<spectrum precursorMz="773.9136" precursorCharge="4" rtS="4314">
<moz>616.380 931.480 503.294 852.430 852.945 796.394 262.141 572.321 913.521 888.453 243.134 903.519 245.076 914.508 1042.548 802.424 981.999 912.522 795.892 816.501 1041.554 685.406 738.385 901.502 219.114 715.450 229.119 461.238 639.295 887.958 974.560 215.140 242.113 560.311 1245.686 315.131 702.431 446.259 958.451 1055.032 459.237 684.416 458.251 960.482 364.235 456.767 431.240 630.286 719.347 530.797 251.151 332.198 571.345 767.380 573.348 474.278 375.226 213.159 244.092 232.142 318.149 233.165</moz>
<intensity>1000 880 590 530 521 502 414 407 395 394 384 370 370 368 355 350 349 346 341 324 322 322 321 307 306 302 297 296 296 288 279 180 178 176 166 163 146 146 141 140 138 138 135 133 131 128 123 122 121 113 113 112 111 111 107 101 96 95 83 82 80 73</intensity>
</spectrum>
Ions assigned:
* 262.141 = y2
* 375.226 = y3
* 446.259 = y4
* 802.424 = y7
* 901.502 = y8
* 1245.686 = y11
* 738.385 = y13++
* 795.892 = y14++
* 852.430 = y15++
* 887.958 = y16++
* 931.480 = y17++
* 981.999 = y18++
* 702.431 = b6
* 458.251 = b4-H2O
* 459.237 = b4-NH3
* 571.345 = b5-H2O
* 572.321 = b5-NH3
* 684.416 = b6-H2O
* 685.406 = b6-NH3
* 912.522 = b8-H2O
* 913.521 = b8-NH3
* 456.767 = b8-H2O++
* 1041.554 = b9-H2O
* 1042.548 = b9-NH3
* 229.119 = int LD
* 245.076 = int DE
* 251.151 = int HI
* 364.235 = int HIL
* 796.394 = y14++ isotope
* 888.453 = y16++ isotope
Best hit: QPHILLLDEATSALDTESEKVVQEALDK
Confidence: probable, 90%
Mods: none | Error: +10.6 ppm | Bond coverage: 13 of 27 | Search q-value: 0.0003

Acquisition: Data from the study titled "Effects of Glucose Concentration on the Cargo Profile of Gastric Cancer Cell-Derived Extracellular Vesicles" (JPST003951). The origin of the sample is Mus musculus. Sample details: strain: GAN-KP gastric cancer cells; material: extracellular vesicles from conditioned medium. Digest: trypsin. Instrument used: Q Exactive.